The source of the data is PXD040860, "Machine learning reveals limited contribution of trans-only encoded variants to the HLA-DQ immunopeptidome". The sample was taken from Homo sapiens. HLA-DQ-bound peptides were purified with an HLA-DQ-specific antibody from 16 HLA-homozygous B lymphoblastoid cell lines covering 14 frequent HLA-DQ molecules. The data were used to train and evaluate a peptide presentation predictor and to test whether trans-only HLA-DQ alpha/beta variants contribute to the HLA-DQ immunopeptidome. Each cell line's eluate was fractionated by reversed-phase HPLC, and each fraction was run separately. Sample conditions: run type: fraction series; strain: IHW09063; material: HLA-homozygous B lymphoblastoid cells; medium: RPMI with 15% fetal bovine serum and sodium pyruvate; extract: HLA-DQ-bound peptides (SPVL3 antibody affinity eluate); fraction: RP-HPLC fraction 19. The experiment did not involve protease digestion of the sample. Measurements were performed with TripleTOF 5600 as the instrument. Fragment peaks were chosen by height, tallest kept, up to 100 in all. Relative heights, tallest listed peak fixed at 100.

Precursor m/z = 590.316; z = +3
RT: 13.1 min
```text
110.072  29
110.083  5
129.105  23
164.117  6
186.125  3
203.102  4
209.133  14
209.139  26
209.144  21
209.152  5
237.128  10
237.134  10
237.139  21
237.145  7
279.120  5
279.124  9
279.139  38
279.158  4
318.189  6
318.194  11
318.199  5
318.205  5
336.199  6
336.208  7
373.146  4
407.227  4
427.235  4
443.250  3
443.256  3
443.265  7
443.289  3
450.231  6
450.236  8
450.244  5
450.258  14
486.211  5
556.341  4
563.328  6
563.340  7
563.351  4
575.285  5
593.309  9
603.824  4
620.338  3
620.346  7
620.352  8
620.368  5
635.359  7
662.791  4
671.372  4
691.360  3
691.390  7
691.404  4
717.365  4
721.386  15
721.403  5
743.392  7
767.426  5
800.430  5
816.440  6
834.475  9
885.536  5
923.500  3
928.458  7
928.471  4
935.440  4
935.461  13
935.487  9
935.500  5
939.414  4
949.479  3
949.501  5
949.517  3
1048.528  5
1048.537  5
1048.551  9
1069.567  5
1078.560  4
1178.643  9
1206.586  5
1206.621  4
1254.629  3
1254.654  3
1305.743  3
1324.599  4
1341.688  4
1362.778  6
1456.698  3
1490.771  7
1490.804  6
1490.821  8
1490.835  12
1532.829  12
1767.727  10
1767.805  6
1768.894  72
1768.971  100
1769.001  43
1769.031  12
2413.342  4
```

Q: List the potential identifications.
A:
- HVVNIGAEDLKEGKPY (0.99)

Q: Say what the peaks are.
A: 110.072 immonium H; 209.139 a2; 237.134 b2; 279.139 y2; 318.194 b3-H2O; 336.199 b3; 407.227 y3; 443.265 internal KEGK; 450.244 b4; 563.328 b5; 575.285 y10++; 593.309 y5; 603.824 y11++; 620.352 b6; 691.390 b7; 717.365 y13++; 721.386 y6; 816.440 y15++; 834.475 y7; 935.461 b9; 949.501 y8; 1048.537 b10; 1078.560 y9; 1206.586 y11; 1490.804 b14; 1532.829 y14

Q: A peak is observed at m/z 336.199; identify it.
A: Identity of m/z 336.199: b3 - the first 3 residues (HVV), charge 1+.

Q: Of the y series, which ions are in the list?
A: y2, y3, y5, y6, y7, y8, y9, y10, y11, y13, y14 and y15.

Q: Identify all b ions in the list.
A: b2, b3, b4, b5, b6, b7, b9, b10 and b14.

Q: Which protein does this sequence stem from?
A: Plastin-2 (LCP1, P13796), residues 207 to 222.